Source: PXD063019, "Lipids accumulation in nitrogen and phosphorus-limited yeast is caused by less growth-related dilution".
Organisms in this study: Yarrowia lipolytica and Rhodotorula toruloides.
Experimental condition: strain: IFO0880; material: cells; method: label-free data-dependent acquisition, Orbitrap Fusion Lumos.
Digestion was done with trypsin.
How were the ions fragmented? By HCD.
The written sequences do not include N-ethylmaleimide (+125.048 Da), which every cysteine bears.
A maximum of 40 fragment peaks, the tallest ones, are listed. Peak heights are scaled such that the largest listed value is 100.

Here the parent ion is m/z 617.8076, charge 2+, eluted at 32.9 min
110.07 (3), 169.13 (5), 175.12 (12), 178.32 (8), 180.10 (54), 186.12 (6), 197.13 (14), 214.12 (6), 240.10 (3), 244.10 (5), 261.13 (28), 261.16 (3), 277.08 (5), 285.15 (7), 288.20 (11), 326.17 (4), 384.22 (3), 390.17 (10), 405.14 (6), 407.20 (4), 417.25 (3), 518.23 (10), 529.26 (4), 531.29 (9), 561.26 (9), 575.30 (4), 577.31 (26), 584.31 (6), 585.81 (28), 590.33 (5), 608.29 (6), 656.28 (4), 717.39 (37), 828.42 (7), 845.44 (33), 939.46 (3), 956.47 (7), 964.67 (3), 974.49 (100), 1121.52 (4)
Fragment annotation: 175.12: y1 +R, 288.20: y2 +I, 417.25: y3 +E, 531.29: y4 +N, 717.39: y6 +VS, 845.44: y7 +Q, 974.49: y8 +E, 1121.52: y9 +M[+15.9949], 561.26: y9^2, 261.13: b2 +LM[+15.9949], 390.17: b3 +E, 518.23: b4 +Q, 828.42: y7-17, 956.47: y8-18, 529.26: y9-64^2, 197.13: b2-64, 326.17: b3-64, 585.81: parent-64^2, 277.08: M[+15.9949]E internal, 405.14: M[+15.9949]EQ internal
Top candidate: LM[+15.9949]EQVSNEIR, 0.99
Molecular formula: C50H87N15O19S
Calculated monoisotopic mass: 1233.6023 Da
Mass error: -1.4 ppm
Intensity explained: 68%
Bond coverage: 8 of 9
Precursor neutral mass: 1233.601 Da